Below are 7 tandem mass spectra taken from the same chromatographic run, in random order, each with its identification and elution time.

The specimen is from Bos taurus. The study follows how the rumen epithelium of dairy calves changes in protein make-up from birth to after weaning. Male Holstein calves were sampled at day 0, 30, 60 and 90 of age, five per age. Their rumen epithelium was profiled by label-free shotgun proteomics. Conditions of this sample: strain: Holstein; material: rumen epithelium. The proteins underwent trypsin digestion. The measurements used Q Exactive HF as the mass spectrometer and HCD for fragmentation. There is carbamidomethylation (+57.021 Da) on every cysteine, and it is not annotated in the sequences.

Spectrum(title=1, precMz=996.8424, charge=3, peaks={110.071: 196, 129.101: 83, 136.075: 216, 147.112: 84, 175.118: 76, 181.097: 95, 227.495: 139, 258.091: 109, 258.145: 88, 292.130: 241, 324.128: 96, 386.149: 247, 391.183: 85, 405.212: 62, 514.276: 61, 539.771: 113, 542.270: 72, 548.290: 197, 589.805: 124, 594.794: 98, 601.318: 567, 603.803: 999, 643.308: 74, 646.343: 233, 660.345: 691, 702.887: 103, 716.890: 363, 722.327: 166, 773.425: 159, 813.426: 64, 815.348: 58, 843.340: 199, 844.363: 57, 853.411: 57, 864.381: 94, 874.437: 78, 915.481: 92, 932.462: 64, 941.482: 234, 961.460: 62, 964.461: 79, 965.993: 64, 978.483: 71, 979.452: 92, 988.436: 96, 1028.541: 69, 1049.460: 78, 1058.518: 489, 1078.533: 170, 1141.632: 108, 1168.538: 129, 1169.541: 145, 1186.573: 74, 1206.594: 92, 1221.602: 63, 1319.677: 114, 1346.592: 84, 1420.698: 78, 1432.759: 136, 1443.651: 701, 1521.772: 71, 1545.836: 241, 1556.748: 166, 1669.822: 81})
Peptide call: YQIHTGLQHQIILPCQPSCIPLDEK
Posterior probability: 99%
Labelled peaks: 147.112: y1; 391.183: y3; 601.318: y5; 874.437: y7; 961.460: y8; 1058.518: y9; 1186.573: y10; 1346.592: y11; 1443.651: y12; 722.327: y12 2+; 1556.748: y13; 1669.822: y14; 292.130: b2; 405.212: b3; 542.270: b4; 643.308: b5; 813.426: b7; 941.482: b8; 1078.533: b9; 539.771: b9 2+; 1206.594: b10; 603.803: b10 2+; 1319.677: b11; 660.345: b11 2+; 1432.759: b12; 716.890: b12 2+; 1545.836: b13; 773.425: b13 2+; 965.993: b16 2+; 129.101: y1-H2O; 258.145: y2-H2O; 1169.541: y10-NH3; 594.794: b10-H2O 2+; 514.276: a4; 258.091: int. PC; 386.149: int. PCQ; 110.071: immonium H; 136.075: immonium Y
Eluted at 42.2 min

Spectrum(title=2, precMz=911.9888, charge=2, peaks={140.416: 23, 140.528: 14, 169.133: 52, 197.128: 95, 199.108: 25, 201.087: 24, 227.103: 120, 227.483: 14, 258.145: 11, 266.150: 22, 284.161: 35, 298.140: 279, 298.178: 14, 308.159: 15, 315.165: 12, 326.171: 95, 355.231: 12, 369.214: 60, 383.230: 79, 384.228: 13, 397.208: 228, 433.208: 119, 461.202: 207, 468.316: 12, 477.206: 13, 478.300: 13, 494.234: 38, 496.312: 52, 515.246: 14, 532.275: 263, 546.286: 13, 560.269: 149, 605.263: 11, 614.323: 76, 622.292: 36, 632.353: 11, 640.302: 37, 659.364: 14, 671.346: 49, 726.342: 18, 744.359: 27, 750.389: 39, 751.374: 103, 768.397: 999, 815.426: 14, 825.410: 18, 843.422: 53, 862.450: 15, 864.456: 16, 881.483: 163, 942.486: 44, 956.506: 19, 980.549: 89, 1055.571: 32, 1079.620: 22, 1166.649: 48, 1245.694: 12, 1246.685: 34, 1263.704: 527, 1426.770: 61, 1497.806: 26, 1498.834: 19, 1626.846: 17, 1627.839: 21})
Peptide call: VPEAYPSVVIPGPNQQK
Posterior probability: 99%
Labelled peaks: 614.323: y5; 671.346: y6; 768.397: y7; 881.483: y8; 980.549: y9; 1079.620: y10; 1166.649: y11; 1263.704: y12; 632.353: y12 2+; 1426.770: y13; 1497.806: y14; 1626.846: y15; 862.450: y16 2+; 197.128: b2; 326.171: b3; 397.208: b4; 560.269: b5; 744.359: b7; 843.422: b8; 942.486: b9; 1055.571: b10; 258.145: y2-NH3; 751.374: y7-NH3; 864.456: y8-NH3; 1245.694: y12-H2O; 1246.685: y12-NH3; 308.159: b3-H2O; 726.342: b7-H2O; 825.410: b8-H2O; 169.133: a2; 298.178: a3; 369.214: a4; 532.275: a5; 815.426: a8; 199.108: int. PE-CO; 201.087: int. EA; 227.103: int. PE; 266.150: int. PSV-H2O; 284.161: int. PSV; 298.140: int. PEA; 383.230: int. PSVV; 461.202: int. PEAY; 494.234: int. PGPNQ; 496.312: int. PSVVI; 622.292: int. PGPNQQ; 1627.839: y15 M+1
Eluted at 37.8 min

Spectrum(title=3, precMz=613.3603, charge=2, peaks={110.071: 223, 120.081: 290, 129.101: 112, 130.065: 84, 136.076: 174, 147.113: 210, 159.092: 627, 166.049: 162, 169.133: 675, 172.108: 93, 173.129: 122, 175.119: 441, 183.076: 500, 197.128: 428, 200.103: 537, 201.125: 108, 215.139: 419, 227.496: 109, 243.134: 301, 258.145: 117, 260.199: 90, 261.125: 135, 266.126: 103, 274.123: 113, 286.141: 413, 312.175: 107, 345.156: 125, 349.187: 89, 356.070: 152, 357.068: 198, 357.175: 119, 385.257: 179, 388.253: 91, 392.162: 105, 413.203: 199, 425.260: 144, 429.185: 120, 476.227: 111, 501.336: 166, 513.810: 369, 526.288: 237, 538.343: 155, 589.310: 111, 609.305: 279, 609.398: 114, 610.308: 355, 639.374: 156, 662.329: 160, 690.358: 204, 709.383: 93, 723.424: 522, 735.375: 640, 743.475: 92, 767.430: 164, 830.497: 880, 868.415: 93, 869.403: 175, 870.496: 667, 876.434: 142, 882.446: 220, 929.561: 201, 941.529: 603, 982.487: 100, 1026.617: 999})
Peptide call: AQPVSEILQLK
Posterior probability: 99%
Labelled peaks: 147.113: y1; 260.199: y2; 388.253: y3; 501.336: y4; 743.475: y6; 830.497: y7; 929.561: y8; 1026.617: y9; 513.810: y9 2+; 200.103: b2; 129.101: y1-H2O; 183.076: b2-NH3; 172.108: a2; 413.203: int. PVSE; 526.288: int. PVSEI; 639.374: int. PVSEIL
Likely interfering peptide: DGLAFNALIHR, 2+, precursor 613.83. Ions: 175.119: y1; 286.141: b3; 312.175: y2; 357.175: b4; 425.260: y3; 538.343: y4; 723.424: y6; 870.496: y7; 941.529: y8
Eluted at 43.0 min

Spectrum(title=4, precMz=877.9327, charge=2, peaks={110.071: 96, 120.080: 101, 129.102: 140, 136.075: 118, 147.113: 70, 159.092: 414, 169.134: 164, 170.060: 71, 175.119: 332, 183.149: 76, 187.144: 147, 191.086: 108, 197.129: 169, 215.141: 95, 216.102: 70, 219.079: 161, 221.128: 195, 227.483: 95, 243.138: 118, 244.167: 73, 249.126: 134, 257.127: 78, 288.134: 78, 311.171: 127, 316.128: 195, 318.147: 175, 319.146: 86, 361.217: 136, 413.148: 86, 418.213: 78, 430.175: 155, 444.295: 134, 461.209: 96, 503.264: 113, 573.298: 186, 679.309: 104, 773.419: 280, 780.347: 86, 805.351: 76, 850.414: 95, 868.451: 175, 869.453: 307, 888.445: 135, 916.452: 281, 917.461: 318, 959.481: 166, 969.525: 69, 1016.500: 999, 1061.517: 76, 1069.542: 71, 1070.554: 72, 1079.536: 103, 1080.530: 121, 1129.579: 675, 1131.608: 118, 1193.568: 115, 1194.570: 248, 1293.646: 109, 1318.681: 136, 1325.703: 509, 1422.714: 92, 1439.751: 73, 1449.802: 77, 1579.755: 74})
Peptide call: WENPVLGADSLPDSVR
Posterior probability: 99%
Labelled peaks: 175.119: y1; 361.217: y3; 573.298: y5; 773.419: y7; 888.445: y8; 959.481: y9; 1016.500: y10; 1129.579: y11; 1325.703: y13; 1439.751: y14; 316.128: b2; 430.175: b3; 1422.714: y14-NH3; 413.148: b3-NH3; 850.414: b8-NH3; 288.134: a2; 169.134: int. PV-CO; 197.129: int. PV; 311.171: int. NPV; 159.092: immonium W
Eluted at 47.7 min

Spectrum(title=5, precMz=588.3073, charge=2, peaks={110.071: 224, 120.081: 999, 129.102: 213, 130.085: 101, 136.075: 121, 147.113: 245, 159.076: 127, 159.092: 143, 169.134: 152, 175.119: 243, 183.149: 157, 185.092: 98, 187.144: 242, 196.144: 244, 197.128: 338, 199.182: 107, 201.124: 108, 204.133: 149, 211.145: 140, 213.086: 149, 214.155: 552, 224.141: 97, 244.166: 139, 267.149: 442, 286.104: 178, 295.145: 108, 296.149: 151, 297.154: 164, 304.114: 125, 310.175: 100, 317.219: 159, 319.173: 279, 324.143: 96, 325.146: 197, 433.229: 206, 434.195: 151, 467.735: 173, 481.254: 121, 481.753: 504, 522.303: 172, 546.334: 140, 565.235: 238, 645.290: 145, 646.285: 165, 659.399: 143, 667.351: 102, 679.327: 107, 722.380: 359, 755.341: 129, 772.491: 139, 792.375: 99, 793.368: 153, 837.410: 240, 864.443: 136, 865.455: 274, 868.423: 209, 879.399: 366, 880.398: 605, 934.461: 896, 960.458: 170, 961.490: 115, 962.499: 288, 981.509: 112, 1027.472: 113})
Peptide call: QLPDAEFLSR
Posterior probability: 99%
Labelled peaks: 175.119: y1; 522.303: y4; 722.380: y6; 837.410: y7; 934.461: y8; 467.735: y8 2+; 224.141: b2-H2O; 214.155: a2; 120.081: immonium F
Eluted at 38.9 min

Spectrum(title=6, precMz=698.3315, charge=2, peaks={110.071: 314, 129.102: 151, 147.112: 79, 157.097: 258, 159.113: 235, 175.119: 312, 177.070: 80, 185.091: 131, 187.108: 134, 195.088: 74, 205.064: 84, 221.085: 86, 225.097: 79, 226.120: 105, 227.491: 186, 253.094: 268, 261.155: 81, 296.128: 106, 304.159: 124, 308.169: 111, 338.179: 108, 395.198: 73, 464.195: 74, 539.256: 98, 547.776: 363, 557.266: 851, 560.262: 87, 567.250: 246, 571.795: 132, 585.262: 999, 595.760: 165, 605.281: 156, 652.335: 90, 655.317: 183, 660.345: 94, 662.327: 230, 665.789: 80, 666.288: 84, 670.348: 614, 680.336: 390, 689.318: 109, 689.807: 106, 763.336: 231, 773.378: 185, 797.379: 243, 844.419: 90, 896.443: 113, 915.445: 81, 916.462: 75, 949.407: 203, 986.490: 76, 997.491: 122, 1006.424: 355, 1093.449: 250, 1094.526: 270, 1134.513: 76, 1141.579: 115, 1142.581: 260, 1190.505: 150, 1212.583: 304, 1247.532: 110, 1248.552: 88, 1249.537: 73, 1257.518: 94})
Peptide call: SVDPTVSKDEYR
Posterior probability: 90%
Labelled peaks: 175.119: y1; 338.179: y2; 797.379: y6; 896.443: y7; 997.491: y8; 1094.526: y9; 547.776: y9 2+; 605.281: y10 2+; 187.108: b2; 539.256: y9-NH3 2+; 159.113: a2
Likely interfering peptide: SPPEAAAPAEETAR, 2+, precursor 698.84. Ions: 185.091: b2; 773.378: y7; 915.445: y9; 986.490: y10; 1212.583: y12
Eluted at 12.9 min

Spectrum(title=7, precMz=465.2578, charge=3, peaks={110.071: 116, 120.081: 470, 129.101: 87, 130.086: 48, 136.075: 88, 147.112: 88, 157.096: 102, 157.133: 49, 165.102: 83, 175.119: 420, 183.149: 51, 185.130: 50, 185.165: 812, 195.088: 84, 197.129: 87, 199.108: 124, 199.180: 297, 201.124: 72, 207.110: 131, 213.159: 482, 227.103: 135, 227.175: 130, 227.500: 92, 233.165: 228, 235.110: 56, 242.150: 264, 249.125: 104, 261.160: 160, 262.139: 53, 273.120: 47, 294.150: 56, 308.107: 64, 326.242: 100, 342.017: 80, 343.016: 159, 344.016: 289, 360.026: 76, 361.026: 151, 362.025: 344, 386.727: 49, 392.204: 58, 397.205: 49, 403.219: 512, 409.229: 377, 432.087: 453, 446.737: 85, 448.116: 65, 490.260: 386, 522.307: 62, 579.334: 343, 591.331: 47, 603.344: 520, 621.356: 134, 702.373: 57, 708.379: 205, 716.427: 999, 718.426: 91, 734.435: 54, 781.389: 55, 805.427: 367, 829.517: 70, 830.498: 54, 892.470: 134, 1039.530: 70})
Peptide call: GALIFSPEGLPHR
Posterior probability: 99%
Labelled peaks: 175.119: y1; 409.229: y3; 522.307: y4; 579.334: y5; 708.379: y6; 805.427: y7; 403.219: y7 2+; 892.470: y8; 446.737: y8 2+; 1039.530: y9; 242.150: b3; 392.204: y3-NH3; 397.205: int. PEGL; 110.071: immonium H; 120.081: immonium F
Eluted at 40.1 min